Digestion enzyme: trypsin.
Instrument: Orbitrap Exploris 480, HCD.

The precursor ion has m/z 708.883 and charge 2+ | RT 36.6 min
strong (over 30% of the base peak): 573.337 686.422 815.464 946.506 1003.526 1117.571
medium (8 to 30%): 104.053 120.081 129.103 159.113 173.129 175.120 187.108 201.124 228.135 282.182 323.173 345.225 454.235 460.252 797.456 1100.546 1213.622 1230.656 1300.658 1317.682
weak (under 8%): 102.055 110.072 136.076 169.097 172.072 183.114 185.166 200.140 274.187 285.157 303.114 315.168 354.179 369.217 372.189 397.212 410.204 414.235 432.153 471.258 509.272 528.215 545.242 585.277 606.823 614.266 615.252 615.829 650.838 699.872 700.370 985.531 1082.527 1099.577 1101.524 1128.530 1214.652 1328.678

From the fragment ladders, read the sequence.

The precursor at m/z 708.883 with charge 2+ has a neutral mass of 1415.751 Da.

y series, C-terminal end first, starting from the mass of water plus a proton (19.018):
y1 175.120: +156.102 = R
y2 274.187: +99.067 = V
y3 345.225: +71.038 = A
y4 460.252: +115.027 = D
y5 573.337: +113.085 = L/I
y6 686.422: +113.085 = L/I
y7 815.464: +129.042 = E
y8 946.506: +131.042 = M
y9 1003.526: +57.020 = G
y10 1117.571: +114.045 = N
y11 1230.656: +113.085 = L/I
y12 1317.682: +87.026 = S
Gap from the last y ion to MH+: 99.08 = V

Beginning at a proton (1.007), read the b ions from the N-terminus:
b2 187.108: +186.101 = a gap consistent with S + V
b4 414.235: +227.127 = a gap consistent with A + R, or L/I + N, or Q + V
b5 471.258: +57.023 = G

The matching peptide is VSLNGMEIIDAVR; 1415.744 Da is its calculated mass. Caveat: nothing in these steps tells L from I.

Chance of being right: 0.99
Fragment assignments: 102.055 = imm. E; 104.053 = imm. M; 159.113 = a2; 169.097 = b2-H2O; 172.072 = int(NG); 173.129 = int(SL-CO); 175.120 = y1; 183.114 = int(SL-H2O); 187.108 = b2; 200.140 = int(LN-CO); 201.124 = int(SL); 228.135 = int(LN); 274.187 = y2; 282.182 = b3-H2O; 285.157 = int(LNG); 303.114 = int(NGM); 315.168 = int(SLN); 345.225 = y3; 372.189 = int(SLNG); 397.212 = b4-NH3; 414.235 = b4; 432.153 = int(NGME); 454.235 = b5-NH3; 460.252 = y4; 471.258 = b5; 573.337 = y5; 585.277 = b6-NH3; 606.823 = y11-H2O^2; 615.829 = y11^2; 650.838 = y12-NH3^2; 686.422 = y6; 699.872 = prec-H2O^2; 700.370 = prec-NH3^2; 797.456 = y7-H2O; 815.464 = y7; 946.506 = y8; 1003.526 = y9; 1100.546 = y10-NH3; 1117.571 = y10; 1213.622 = y11-NH3; 1230.656 = y11; 1300.658 = y12-NH3; 1317.682 = y12